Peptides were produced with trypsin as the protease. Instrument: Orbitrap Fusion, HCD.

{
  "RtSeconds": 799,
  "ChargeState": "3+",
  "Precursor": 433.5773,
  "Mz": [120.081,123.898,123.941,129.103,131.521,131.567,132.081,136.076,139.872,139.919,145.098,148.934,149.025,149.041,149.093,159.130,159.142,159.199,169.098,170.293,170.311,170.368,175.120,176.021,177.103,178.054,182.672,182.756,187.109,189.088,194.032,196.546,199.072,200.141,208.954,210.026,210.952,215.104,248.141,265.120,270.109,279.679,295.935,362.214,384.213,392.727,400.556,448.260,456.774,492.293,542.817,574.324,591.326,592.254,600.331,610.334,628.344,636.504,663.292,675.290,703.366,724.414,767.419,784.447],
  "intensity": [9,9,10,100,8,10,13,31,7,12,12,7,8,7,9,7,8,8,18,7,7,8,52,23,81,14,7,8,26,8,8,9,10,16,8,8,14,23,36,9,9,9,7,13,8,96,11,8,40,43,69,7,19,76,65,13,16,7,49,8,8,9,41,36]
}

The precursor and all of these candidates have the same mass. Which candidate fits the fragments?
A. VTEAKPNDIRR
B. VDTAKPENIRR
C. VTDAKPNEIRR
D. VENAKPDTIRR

B - VDTAKPENIRR. b and y ion matches: 2 for A, 9 for B, 6 for C and 2 for D.

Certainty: 0.99
Ion assignments: y1 = 175.120 | y4++ = 279.679 | y6 = 784.447 | y6++ = 392.727 | y7++ = 456.774 | y8++ = 492.293 | y9++ = 542.817 | y9+++ = 362.214 | y10++ = 600.331 | y10+++ = 400.556 | b2 = 215.104 | y6-NH3 = 767.419 | y6-NH3++ = 384.213 | y7-NH3++ = 448.260 | y10-H2O++ = 591.326 | a2 = 187.109 | int PENIR = 610.334